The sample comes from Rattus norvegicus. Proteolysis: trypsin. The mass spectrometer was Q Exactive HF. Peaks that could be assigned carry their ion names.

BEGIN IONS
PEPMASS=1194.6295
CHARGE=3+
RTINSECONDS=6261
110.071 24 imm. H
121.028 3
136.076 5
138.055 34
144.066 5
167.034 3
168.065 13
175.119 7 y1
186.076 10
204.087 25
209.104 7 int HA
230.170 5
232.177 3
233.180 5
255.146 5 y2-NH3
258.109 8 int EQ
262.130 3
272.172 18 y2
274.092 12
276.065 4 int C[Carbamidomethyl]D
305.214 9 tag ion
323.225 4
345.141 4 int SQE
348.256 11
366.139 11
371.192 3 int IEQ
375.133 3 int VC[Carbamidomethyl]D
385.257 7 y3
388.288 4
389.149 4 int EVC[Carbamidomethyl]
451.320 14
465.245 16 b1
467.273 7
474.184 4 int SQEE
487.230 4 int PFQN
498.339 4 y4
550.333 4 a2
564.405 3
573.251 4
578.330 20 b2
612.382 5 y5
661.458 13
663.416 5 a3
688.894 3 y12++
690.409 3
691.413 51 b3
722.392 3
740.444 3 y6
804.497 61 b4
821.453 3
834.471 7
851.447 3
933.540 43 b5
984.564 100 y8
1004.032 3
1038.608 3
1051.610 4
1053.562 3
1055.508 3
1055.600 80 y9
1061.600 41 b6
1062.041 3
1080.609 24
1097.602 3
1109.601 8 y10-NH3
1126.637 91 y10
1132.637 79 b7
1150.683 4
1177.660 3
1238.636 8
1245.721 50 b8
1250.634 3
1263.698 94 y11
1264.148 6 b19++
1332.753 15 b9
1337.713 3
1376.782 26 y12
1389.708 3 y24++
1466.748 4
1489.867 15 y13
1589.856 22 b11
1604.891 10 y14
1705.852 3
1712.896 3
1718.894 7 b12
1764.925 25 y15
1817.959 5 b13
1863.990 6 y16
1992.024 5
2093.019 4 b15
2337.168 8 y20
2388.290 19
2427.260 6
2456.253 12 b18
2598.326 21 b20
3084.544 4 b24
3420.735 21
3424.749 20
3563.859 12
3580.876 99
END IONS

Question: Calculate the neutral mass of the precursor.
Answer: 3580.867 Da, where the mass equals 3 times (m/z − 1.00728).

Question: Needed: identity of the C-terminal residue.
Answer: Arginine, R.

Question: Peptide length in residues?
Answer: 28 residues in total.

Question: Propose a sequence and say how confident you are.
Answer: [TMTpro]-C[Carbamidomethyl]LLIEQALSQEEVC[Carbamidomethyl]DLLHAAPFQNILPR
P(correct): 99%

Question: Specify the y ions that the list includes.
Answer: y1, y2, y3, y4, y5, y6, y8, y9, y10, y11, y12, y13, y14, y15, y16, y20 and y24.

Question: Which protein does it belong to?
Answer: Cytoplasmic FMR1-interacting protein (Cyfip2, A0A0G2JT63), residues 1031 to 1058.

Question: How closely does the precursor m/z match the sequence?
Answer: Calculation gives m/z 1194.6308, hence an error of -1.1 ppm.

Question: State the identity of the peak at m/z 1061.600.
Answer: The m/z 1061.600 peak is b6, meaning the first 6 residues (CLLIEQ), charge 1+.